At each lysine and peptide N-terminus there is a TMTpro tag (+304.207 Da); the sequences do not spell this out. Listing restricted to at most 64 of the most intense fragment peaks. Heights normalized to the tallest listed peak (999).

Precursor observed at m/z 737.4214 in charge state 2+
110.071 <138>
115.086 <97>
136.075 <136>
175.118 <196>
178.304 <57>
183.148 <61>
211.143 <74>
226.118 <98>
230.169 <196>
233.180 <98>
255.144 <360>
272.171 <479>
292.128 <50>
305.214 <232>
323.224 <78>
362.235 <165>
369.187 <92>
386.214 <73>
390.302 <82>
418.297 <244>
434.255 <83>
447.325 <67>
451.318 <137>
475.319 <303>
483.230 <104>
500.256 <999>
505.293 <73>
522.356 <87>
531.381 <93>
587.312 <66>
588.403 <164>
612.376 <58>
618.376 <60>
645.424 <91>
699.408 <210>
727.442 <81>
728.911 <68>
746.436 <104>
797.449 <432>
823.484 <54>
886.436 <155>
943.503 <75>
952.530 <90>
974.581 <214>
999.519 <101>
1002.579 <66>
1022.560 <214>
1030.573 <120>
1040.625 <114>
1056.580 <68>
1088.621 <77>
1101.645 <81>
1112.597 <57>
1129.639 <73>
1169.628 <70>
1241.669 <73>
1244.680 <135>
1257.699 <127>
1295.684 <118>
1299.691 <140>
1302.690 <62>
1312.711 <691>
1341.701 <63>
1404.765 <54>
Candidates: {"GLLGTLN[+0.9840]NNPR": 0.99}
Monoisotopic mass: 1472.8272 Da
Intensity explained: 43%
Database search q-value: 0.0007
Source protein: Sushi domain-containing protein 2 (Susd2, Q9DBX3)
Location: 591-601
Observed mass: 1472.828 Da
Order taken from the database: T5-N7
Fragment matches: 175.118 is y1 | 272.171 is y2 | 386.214 is y3 | 500.256 is y4 | 886.436 is y8 | 999.519 is y9 | 1112.597 is y10 | 362.235 is b1 | 475.319 is b2 | 588.403 is b3 | 645.424 is b4 | 974.581 is b7 | 1088.621 is b8 | 255.144 is y2-NH3 | 369.187 is y3-NH3 | 483.230 is y4-NH3 | 447.325 is a2 | 728.911 is precursor-NH3²⁺ | 305.214 is cleaved tag

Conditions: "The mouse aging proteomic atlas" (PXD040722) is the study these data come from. Organism: Mus musculus. The peptides result from digestion with trypsin. Mass spectrometer: Orbitrap Fusion Lumos.